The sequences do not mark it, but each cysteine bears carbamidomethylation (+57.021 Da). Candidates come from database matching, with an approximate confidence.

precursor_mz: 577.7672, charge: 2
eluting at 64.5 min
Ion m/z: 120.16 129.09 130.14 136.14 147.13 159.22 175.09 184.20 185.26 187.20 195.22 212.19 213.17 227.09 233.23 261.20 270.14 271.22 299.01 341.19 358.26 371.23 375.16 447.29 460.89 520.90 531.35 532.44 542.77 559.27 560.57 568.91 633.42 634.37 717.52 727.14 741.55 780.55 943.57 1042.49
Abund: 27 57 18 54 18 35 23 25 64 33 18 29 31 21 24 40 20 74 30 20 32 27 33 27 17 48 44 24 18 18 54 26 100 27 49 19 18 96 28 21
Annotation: 147.13: y1 +K, 261.20: y2 +N, 447.29: y3 +W, 633.42: y5 +GE, 780.55: y6 +F, 943.57: y7 +Y, 520.90: y8^2 +P, 212.19: b2 +NP, 375.16: b3 +Y, 129.09: y1-H2O, 559.27: y4-NH3, 195.22: b2-NH3, 358.26: b3-NH3, 184.20: a2, 568.91: p-H2O^2, 120.16: imm(F), 136.14: imm(Y), 159.22: imm(W), 634.37: y5 isotope
Match: NPYFGEWNK (99%)
Chemical formula: C55H71N13O15; Theoretical neutral mass: 1153.5193 Da; Precursor error: +0.5 ppm; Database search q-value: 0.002; Taxon: Deinococcus radiodurans; Neutral mass: 1153.520 Da

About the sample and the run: Cleavage enzyme: trypsin. Precursor fragmentation: HCD. The fragment scans are low resolution (about ±0.5 m/z).